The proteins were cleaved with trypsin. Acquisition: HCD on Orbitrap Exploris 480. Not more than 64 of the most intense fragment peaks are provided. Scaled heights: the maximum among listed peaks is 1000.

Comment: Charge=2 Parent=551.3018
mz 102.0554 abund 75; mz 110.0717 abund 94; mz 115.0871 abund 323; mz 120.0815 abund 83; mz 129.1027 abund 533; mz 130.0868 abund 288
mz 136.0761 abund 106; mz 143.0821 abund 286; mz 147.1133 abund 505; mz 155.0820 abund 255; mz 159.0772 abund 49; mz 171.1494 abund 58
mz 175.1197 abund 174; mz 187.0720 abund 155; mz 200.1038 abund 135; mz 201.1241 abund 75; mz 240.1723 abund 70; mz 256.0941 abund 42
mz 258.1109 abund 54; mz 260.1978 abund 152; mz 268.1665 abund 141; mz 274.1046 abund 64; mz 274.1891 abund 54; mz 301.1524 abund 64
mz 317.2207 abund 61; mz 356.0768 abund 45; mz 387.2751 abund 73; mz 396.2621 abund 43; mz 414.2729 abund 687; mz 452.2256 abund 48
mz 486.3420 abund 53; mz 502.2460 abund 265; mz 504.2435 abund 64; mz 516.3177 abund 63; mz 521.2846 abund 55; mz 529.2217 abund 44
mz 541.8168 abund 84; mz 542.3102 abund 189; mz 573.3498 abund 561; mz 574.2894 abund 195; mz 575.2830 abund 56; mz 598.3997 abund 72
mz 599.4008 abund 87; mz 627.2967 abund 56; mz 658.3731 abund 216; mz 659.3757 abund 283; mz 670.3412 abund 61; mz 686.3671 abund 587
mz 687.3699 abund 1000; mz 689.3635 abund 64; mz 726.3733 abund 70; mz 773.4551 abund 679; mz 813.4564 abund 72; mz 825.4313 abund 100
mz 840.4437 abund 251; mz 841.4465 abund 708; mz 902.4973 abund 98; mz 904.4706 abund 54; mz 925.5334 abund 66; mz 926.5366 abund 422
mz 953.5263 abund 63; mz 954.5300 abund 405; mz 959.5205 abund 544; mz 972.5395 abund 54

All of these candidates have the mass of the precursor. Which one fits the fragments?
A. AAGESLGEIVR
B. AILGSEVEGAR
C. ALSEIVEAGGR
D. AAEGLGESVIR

Option A. Ion matches (b and y): 9 for A, 1 for B, 1 for C and 5 for D.

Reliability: 99%
Ions assigned:
  102.0554 imm(E)
  115.0871 a2
  143.0821 b2
  175.1197 y1
  200.1038 b3
  274.1891 y2
  387.2751 y3
  516.3177 y4
  773.4551 y7
  902.4973 y8
  959.5205 y9
Probable co-eluting peptide: RVMDALPGLK [z=2] - y1 147.1133, y2 260.1978, y3 317.2207, y4 414.2729, b4 502.2460, b6 686.3671, b8 840.4437, b9 953.5263